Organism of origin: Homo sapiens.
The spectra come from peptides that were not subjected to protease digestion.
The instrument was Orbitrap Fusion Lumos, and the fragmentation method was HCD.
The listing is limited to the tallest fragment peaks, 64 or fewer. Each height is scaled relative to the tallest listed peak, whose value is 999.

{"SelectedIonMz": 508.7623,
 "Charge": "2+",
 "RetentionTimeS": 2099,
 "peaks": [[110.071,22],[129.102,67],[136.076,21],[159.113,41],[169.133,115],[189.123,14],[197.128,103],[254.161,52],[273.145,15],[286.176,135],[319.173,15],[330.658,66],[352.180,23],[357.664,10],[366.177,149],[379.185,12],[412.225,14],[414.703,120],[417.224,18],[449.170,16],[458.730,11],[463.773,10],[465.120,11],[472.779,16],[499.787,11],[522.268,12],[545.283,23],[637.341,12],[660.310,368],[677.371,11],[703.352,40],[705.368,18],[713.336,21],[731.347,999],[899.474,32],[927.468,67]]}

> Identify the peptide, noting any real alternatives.
RPYQDAPVA - almost certain

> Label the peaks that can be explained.
136.08 [immonium Y]; 169.13 [internal PV-CO]; 189.12 [y2]; 197.13 [internal PV]; 254.16 [b2]; 273.15 [b4++]; 286.18 [y3]; 330.66 [b5++]; 357.66 [b6-NH3++]; 366.18 [b6++]; 414.70 [b7++]; 417.22 [b3]; 545.28 [b4]; 660.31 [b5]; 703.35 [a6]; 713.34 [b6-H2O]; 731.35 [b6]; 899.47 [a8]; 927.47 [b8]

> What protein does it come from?
Sialic acid-binding Ig-like lectin 8 (SIGLEC8, Q9NYZ4), residues 72 to 80.

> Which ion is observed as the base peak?
The ion b6 gives the peak at m/z 731.347; it corresponds to the first 6 residues (RPYQDA), charge 1+.

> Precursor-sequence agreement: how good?
The calculated value is m/z 508.7616, and the resulting error is +1.3 ppm.